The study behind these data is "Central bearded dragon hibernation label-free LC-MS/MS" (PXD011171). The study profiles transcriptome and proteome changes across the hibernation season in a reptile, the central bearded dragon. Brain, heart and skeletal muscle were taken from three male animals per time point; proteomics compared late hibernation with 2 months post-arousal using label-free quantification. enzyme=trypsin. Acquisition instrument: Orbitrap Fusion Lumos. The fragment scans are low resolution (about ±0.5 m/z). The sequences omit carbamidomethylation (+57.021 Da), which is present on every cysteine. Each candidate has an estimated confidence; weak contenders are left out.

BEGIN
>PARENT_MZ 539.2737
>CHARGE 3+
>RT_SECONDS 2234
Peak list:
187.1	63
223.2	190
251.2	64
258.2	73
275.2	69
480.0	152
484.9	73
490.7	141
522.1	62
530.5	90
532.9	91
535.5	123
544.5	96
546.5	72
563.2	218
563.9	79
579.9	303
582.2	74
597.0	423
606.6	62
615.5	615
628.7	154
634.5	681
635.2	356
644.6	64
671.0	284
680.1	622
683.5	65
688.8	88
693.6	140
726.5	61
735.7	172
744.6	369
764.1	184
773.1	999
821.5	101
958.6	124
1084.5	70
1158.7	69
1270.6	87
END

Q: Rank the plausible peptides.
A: AGEEAAEHQFTGIKK (0.99)

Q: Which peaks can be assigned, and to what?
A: 275.2 (y(2)), 223.2 (y(4)^2+), 546.5 (y(5)), 693.6 (y(6)), 821.5 (y(7)), 958.6 (y(8)), 480.0 (y(8)^2+), 544.5 (y(9)^2+), 1158.7 (y(10)), 579.9 (y(10)^2+), 615.5 (y(11)^2+), 680.1 (y(12)^2+), 744.6 (y(13)^2+), 773.1 (y(14)^2+), 258.2 (b(3)), 764.1 (y(14)-H2O^2+), 726.5 (b(14)-H2O^2+), 490.7 (b(14)^3+ or y(13)-H2O^3+), 535.5 (y(9)-H2O^2+ or b(10)^2+), 671.0 (y(12)-H2O^2+ or b(13)^2+), 735.7 (b(14)^2+ or y(13)-H2O^2+)

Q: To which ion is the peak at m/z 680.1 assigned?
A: The peak at m/z 680.1 comes from y(12)^2+, that is, the last 12 residues (EAAEHQFTGIKK), charge 2+.

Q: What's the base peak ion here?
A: It is y(14)^2+ at m/z 773.1: the last 14 residues (GEEAAEHQFTGIKK), charge 2+.

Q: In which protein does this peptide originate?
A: Up-regulated during skeletal muscle growth protein 5 (USMG5, A0A6J0T7P9), residues 2 to 16.

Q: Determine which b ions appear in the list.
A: b3.